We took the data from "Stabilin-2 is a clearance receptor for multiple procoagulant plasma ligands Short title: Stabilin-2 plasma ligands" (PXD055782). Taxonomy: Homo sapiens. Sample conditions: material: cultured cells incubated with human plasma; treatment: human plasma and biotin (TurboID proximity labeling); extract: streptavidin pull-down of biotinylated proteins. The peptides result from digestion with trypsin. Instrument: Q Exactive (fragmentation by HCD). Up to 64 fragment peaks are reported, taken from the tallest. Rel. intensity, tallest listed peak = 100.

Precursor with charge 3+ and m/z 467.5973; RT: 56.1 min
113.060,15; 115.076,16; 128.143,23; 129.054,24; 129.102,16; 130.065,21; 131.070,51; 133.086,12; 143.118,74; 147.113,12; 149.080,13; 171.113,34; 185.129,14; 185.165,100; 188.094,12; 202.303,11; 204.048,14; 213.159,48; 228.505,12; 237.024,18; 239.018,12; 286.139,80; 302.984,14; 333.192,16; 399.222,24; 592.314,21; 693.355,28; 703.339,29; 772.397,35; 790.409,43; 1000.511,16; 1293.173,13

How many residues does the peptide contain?
Residues: 13.

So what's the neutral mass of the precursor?
It comes to 1399.770 Da, via (m/z − 1.00728) × 3.

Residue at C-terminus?
Lysine (K)

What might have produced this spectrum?
#1 VLAVDLPTSTAWK	0.99

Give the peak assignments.
- 147.113: y1
- 333.192: y2
- 592.314: y5
- 693.355: y6
- 790.409: y7
- 213.159: b2
- 129.102: y1-H2O
- 772.397: y7-H2O
- 1000.511: y9-H2O
- 185.165: a2
- 286.139: internal-AVD
- 399.222: internal-LAVD

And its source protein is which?
Stabilin-2 (STAB2, Q8WWQ8), residues 1821 to 1833.

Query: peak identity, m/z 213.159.
The ion b2 gives the peak at m/z 213.159; it corresponds to the first 2 residues (VL), charge 1+.

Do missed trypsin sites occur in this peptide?
None present.

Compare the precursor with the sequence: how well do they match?
m/z calculated: 467.5976. Resulting error: -0.7 ppm.